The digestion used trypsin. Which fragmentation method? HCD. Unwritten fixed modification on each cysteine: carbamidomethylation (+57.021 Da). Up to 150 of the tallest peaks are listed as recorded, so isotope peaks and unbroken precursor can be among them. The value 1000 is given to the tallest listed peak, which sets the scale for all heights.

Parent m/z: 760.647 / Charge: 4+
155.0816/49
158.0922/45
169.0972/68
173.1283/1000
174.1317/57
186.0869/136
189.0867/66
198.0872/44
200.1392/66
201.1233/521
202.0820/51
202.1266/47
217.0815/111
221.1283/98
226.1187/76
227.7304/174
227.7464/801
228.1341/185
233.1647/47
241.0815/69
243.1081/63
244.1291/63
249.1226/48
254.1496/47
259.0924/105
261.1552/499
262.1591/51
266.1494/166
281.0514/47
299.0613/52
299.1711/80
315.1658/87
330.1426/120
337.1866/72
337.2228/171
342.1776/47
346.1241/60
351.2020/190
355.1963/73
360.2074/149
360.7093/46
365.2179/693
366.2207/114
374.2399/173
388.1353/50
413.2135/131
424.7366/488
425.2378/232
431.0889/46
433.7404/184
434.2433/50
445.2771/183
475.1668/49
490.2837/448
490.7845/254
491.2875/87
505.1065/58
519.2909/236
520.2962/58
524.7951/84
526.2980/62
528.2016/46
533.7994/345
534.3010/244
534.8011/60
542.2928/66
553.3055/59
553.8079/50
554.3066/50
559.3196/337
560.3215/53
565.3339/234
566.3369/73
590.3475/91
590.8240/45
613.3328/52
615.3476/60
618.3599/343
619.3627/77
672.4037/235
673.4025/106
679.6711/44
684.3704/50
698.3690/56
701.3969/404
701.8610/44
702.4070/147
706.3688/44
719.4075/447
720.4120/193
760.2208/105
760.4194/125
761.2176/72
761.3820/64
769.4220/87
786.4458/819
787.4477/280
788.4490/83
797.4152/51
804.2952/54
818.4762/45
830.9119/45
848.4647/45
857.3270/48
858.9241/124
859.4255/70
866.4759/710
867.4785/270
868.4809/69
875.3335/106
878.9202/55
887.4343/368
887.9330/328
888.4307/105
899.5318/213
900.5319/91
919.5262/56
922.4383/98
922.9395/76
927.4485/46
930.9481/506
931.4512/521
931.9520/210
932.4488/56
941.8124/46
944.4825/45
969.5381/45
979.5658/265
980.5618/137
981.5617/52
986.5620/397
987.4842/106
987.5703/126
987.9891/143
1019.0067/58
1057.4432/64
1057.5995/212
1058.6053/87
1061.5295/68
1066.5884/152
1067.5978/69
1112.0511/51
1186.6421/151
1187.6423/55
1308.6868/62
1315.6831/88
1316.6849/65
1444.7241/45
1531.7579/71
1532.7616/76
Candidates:
1. TVPPAVPGVTFLSGGQSEEEASINLNAINK (prob. 0.99)
Modifications: none
Backbone bonds with an ion: 22 of 29
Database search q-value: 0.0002
Order taken from the database: T1-V2, P3-V6, P7-G8, G15-Q16, N29-K30
Peaks accounted for:
- a2, 173.1283
- y7, 786.4458
- internal VPPA, 365.2179
- y18(2+) isotope, 931.4512
- b2, 201.1233
- y18(2+), 930.9481
- y2, 261.1552
- b8, 719.4075
- b8-H2O, 701.3969
- y9, 986.5620
- y17(2+), 887.4343
- y5, 559.3196
- y17(2+) isotope, 887.9330
- y7 isotope, 787.4477
- internal PPAVPG, 519.2909
- y6, 672.4037
- b6, 565.3339
- y8, 899.5318
- y10, 1057.5995
- y18(2+) 2nd isotope, 931.9520
- b8 isotope, 720.4120
- internal IN, 228.1341
- y4, 445.2771
- y3, 374.2399
- internal PPA, 266.1494
- b11, 1066.5884
- y11, 1186.6421
- y19(2+) isotope, 987.9891
- internal GQ, 186.0869
- internal NLNA, 413.2135
- y9 isotope, 987.5703
- y16(2+), 858.9241
- internal SGGQ, 330.1426
- internal VPPA isotope, 366.2207
- internal SE, 217.0815
- y19(2+), 987.4842
- y6 isotope, 673.4025
- internal EE, 259.0924
- y17(2+) 2nd isotope, 888.4307
- internal TF-CO, 221.1283
- y18-NH3(2+), 922.4383
- y8 isotope, 900.5319
- y12, 1315.6831
- internal SIN, 315.1658
- y7-NH3, 769.4220
- y10 isotope, 1058.6053
- y7 2nd isotope, 788.4490
- internal LNA, 299.1711
- y18-NH3(2+) isotope, 922.9395
- y14 isotope, 1532.7616
- b6 isotope, 566.3369
- internal PGVT, 355.1963
- y14, 1531.7579
- y16(2+) isotope, 859.4255
- internal EE-H2O, 241.0815
- b11 isotope, 1067.5978
- internal PA, 169.0972
- internal IN-CO, 200.1392
- internal SE-CO, 189.0867
- y5-NH3, 542.2928
- y12 isotope, 1316.6849
- internal GGQ, 243.1081
- y2-NH3, 244.1291
- internal SEE, 346.1241
- internal PGVTFL, 615.3476
- internal PPAVPG isotope, 520.2962
- a2 isotope, 174.1317
- b10, 919.5262
- y18(2+) 3rd isotope, 932.4488
- y17-NH3(2+), 878.9202
- y11 isotope, 1187.6423
- y5 isotope, 560.3215
- y2 isotope, 262.1591
- internal SGG, 202.0820
- internal EEE, 388.1353
- internal SEEE, 475.1668
- internal PG, 155.0816
- internal TF, 249.1226
- b2 isotope, 202.1266
- internal VPG, 254.1496
- internal NLN, 342.1776
- internal GQ-CO, 158.0922
- b9, 818.4762
- y9-NH3, 969.5381
- y13, 1444.7241